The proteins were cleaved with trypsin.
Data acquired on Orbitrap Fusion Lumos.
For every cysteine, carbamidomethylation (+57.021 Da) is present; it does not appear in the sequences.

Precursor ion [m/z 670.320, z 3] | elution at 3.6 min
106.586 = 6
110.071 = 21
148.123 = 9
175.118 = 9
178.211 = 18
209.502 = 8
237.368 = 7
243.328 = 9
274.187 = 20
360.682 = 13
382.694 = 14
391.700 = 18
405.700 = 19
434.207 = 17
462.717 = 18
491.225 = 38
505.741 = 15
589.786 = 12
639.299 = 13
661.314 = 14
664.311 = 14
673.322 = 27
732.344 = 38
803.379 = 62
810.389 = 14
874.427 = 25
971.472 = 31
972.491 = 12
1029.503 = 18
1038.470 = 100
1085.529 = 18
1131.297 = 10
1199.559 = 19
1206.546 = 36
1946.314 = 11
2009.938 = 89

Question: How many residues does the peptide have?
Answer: 21 residues.

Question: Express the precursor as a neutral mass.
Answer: Computed: 2007.938 Da. Method: (m/z − 1.00728) × 3.

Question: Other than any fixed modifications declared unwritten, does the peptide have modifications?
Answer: No.

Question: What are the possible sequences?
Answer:
#1 TGSRPSSHGGGGPAAAEEEVR [confident]

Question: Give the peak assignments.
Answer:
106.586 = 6 none
110.071 = 21 imm. H
148.123 = 9 none
175.118 = 9 y1
178.211 = 18 none
209.502 = 8 none
237.368 = 7 none
243.328 = 9 none
274.187 = 20 y2
360.682 = 13 none
382.694 = 14 none
391.700 = 18 none
405.700 = 19 b8²⁺
434.207 = 17 b9²⁺
462.717 = 18 b10²⁺
491.225 = 38 b11²⁺
505.741 = 15 y10-H2O²⁺
589.786 = 12 none
639.299 = 13 b15²⁺
661.314 = 14 y5
664.311 = 14 p-H2O³⁺
673.322 = 27 b7
732.344 = 38 y6
803.379 = 62 y7
810.389 = 14 b8
874.427 = 25 y8
971.472 = 31 y9
972.491 = 12 none
1029.503 = 18 none
1038.470 = 100 b12
1085.529 = 18 y11
1131.297 = 10 none
1199.559 = 19 y13
1206.546 = 36 b14
1946.314 = 11 none
2009.938 = 89 none

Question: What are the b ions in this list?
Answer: b7, b8, b9, b10, b11, b12, b14 and b15.

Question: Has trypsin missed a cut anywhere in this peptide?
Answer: None.